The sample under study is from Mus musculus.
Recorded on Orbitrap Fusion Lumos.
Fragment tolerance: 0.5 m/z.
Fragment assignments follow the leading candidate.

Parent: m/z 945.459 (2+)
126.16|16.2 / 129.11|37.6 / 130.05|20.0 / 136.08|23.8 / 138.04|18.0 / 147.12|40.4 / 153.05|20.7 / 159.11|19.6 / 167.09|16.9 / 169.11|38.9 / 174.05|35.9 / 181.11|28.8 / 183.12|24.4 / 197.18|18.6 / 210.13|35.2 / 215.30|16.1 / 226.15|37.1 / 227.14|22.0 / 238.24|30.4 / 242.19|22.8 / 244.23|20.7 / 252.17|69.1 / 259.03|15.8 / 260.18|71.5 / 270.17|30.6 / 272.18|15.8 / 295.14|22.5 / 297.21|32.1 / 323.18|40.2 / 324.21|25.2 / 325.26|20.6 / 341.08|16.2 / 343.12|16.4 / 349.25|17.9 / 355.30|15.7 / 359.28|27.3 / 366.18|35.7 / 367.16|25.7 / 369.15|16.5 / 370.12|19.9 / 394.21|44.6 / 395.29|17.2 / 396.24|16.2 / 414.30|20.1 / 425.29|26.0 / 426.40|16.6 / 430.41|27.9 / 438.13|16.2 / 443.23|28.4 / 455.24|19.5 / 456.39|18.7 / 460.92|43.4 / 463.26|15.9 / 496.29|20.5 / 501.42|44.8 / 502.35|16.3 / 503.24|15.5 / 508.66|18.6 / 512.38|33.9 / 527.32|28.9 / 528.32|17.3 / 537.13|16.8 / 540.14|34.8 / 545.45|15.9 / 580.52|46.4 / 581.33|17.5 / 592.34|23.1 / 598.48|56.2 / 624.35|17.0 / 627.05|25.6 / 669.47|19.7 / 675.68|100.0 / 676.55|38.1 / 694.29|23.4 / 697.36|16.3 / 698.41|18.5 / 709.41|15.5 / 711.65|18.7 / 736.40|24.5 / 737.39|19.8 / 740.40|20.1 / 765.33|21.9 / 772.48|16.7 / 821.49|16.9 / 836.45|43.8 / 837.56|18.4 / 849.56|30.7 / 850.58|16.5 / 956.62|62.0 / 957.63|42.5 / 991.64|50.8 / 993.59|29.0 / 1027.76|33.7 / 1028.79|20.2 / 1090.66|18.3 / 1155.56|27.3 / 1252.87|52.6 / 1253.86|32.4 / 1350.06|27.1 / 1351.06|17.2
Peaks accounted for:
  147.12 y1+
  260.18 y2+
  359.28 y3+
  501.42 y5+
  772.48 y8+
  956.62 y10+
  1027.76 y11+
  1155.56 y13+
  1252.87 y14+
  627.05 y14++
  675.68 y15++
  174.05 b1+
  129.11 y1-H2O+
  242.19 y2-H2O+
  443.23 b4-H3PO4+
  540.14 b5-H3PO4+
  694.29 b7-H3PO4+
  765.33 b8-H3PO4+
  836.45 b9-H3PO4+
  430.41 y4+ or y9++
  502.35 y5+ isotope
  837.56 b9-H3PO4+ isotope
  957.63 y10+ isotope
  1028.79 y11+ isotope
  1253.86 y14+ isotope
Top hit: (ac)-MEGT(ph)PPGAAPSSALAAVLK
Chance of being right: 99%
Alternatives: -
Mods: acetylation on the N-terminus and phosphorylation on T4
Intensity explained: 33%
Bonds covered: 11 of 18
Source protein: Deoxyhypusine synthase (Dhps, Q3TXU5)
Protein positions: 1-19
Neutral mass: 1888.903 Da
Order not fixed by the main ion series: E2-T4, G7-A8, P10-S11, S12-L14